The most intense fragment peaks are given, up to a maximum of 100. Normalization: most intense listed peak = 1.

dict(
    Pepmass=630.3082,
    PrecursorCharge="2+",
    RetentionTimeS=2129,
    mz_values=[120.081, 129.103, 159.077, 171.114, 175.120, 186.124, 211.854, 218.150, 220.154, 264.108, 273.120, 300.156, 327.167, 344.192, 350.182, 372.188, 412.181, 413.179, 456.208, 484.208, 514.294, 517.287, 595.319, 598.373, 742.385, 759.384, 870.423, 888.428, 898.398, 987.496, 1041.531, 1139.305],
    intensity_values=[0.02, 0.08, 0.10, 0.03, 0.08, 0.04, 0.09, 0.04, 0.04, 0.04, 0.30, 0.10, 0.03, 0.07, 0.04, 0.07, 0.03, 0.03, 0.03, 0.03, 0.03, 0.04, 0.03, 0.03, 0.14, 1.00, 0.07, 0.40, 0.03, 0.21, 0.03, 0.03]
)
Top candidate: TGNVEPNEMLR (very strong, 99%)
Modified residues: none
Calculated monoisotopic mass: 1258.5976 Da
Bond coverage: 5 of 10
Protein: Phosphoribosylformylglycinamidine cyclo-ligase (purM, Q57E30)
Residues whose order the peaks leave open: T1-G2, P6-L10
Peak annotations:
759.384 → y6
888.428 → y7
273.120 → b3
987.496 → y8
159.077 → b2
175.120 → y1
870.423 → y7-H2O
344.192 → a4
372.188 → b4
484.208 → b5-NH3

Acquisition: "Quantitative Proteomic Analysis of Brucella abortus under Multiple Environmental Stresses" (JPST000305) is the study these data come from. Biological source: Brucella abortus. The sample: strain: 104-M; material: cells. The digesting enzyme was trypsin. Spectrometer: Q Exactive.